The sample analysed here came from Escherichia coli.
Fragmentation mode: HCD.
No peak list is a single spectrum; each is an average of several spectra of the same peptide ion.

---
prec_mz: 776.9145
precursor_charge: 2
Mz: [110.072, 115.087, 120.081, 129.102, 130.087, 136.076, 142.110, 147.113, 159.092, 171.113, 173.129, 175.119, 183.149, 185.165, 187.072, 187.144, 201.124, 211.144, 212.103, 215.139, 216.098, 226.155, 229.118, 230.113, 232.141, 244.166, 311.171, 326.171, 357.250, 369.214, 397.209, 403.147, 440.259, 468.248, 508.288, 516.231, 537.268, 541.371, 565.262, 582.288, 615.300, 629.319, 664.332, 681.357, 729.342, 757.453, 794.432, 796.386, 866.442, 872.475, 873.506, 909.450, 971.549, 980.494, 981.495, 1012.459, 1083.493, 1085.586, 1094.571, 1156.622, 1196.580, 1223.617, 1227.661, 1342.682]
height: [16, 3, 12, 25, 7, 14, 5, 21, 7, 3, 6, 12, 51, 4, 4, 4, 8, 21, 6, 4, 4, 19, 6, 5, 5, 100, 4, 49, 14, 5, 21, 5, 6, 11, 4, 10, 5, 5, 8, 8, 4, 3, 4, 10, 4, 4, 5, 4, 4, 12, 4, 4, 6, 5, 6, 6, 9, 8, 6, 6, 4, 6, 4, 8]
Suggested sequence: PLDAANVDTDAIIPK (confidence 0.99)
Mods: none
Theoretical neutral mass: 1551.8144 Da
Matched intensity: 71%
Organism: Escherichia coli
Order taken from the database: P1-L2, T9-D10
Fragment matches:
m/z 244.166: y2
m/z 183.149: a2
m/z 326.171: b3
m/z 129.102: y1-H2O
m/z 147.113: y1
m/z 397.209: b4
m/z 211.144: b2
m/z 226.155: y2-H2O
m/z 357.250: y3
m/z 872.475: y8
m/z 468.248: b5
m/z 681.357: b7
m/z 1083.493: b11
m/z 582.288: b6
m/z 1342.682: y13
m/z 201.124: int(LD-CO)
m/z 1085.586: y10
m/z 565.262: b6-NH3
m/z 130.087: y1-NH3
m/z 971.549: y9
m/z 1012.459: b10
m/z 229.118: int(LD)
m/z 1156.622: y11
m/z 369.214: a4
m/z 403.147: int(DTDA)
m/z 541.371: y5
m/z 1196.580: b12
m/z 187.072: int(DA)
m/z 796.386: b8
m/z 664.332: b7-NH3
m/z 1227.661: y12
m/z 757.453: y7